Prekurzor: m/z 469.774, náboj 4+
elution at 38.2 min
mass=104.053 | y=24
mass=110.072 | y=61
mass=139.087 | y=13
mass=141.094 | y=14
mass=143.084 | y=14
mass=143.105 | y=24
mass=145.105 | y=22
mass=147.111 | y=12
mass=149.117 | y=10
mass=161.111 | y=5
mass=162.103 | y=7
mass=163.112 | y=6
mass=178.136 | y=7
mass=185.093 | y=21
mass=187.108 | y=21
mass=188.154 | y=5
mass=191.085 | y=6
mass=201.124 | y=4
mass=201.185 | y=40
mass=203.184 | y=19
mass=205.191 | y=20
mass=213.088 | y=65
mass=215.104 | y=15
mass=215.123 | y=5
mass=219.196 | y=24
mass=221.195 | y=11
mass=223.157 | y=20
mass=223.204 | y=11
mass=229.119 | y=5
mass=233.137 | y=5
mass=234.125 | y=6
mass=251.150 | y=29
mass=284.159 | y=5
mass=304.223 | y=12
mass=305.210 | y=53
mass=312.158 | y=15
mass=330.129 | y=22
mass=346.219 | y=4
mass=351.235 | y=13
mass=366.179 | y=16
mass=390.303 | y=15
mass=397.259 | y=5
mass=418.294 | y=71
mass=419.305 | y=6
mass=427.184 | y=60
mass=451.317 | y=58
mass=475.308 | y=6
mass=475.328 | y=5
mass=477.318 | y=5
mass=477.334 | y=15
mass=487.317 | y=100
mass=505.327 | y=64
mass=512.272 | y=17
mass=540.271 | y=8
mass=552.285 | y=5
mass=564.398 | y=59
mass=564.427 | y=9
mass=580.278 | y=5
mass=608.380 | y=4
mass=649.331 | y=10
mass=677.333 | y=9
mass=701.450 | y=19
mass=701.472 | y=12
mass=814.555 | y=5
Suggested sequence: (+304.21)-ISMPDVDLHLK(+304.21)
Match probability: 50%
Not ruled out: (+304.21)-LSMPDVDLHLK(+304.21) - 50%
Annotation for the first candidate: imm. M 104.053; imm. H 110.072; cleaved tag 305.210; int. DVD 330.129; y3 2+ 351.235; int. DLH 366.179; a1 390.303; b1 418.294; int. PDVD 427.184; y1 451.317; a2 477.334; b2-H2O 487.317; b2 505.327; y2 564.398; a3 608.380; y3 701.472; y4 814.555

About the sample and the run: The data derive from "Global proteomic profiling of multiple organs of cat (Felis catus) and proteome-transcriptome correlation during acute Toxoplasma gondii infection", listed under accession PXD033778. Organism(s): Felis catus. Sample details: time: 7 days post-infection. Digestion was done with trypsin. The instrument in this experiment was TripleTOF 5600.